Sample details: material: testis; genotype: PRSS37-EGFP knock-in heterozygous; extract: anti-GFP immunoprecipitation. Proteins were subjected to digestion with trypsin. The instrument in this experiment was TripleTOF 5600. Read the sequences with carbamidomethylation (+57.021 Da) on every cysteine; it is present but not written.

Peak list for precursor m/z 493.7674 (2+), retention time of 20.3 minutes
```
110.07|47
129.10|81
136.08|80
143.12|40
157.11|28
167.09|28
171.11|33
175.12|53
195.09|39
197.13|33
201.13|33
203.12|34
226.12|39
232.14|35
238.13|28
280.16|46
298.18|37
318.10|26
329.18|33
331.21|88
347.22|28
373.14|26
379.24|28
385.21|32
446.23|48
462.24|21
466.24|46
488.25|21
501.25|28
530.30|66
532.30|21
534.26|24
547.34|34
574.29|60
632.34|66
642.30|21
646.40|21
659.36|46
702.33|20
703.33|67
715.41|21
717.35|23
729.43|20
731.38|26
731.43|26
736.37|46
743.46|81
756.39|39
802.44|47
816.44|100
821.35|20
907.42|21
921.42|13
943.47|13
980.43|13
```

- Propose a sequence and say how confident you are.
  AVLEQDVGR
Conf.: confident, 99%

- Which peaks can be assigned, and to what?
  {"y6": 703.33, "y5": 574.29, "y1": 175.12, "y4": 446.23, "a2": 143.12, "y2": 232.14, "b2": 171.11}

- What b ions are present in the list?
  b2.